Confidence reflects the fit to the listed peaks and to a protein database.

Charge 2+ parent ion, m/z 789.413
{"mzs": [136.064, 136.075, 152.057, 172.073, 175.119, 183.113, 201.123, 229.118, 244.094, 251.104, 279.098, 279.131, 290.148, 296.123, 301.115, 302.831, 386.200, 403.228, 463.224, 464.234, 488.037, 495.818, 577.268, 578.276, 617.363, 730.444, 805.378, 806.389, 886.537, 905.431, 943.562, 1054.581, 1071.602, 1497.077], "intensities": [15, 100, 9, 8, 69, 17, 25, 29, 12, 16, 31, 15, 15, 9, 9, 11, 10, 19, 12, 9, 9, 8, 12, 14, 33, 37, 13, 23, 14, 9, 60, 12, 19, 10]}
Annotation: y1 +R 175.12, y2 +D 290.15, y3 +I 403.23, y5 +TI 617.36, y6 +I 730.44, y8 +GV 886.54, y9 +G 943.56, y10 +Q 1071.60, b2 +LD 229.12, y3-NH3 386.20, y10-NH3 1054.58, a2 201.12, int(DQ) 244.09, int(DY-CO) 251.10, int(DY) 279.10, int(DQG) 301.12, Y immonium 136.08
Rank 1: LDYDQGGVITIIDR, almost certain, 99%
PTMs: none
Elemental formula: C69H112N18O24
Calculated mass: 1576.8097 Da
Explained intensity: 72%
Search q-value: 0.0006

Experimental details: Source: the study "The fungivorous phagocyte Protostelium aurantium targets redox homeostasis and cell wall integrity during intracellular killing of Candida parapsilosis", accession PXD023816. The study covers Lodderomyces parapsilosis and Planoprotostelium fungivorum. Sample details: material: amoeba trophozoite cytoplasmic granules; medium: 2 mM phosphate buffer with Candida parapsilosis as food; extract: 2% acetic acid extract of membrane pellet, 10 kDa concentrated. Proteolysis was carried out with trypsin. The experiment used Q Exactive HF as its mass spectrometer.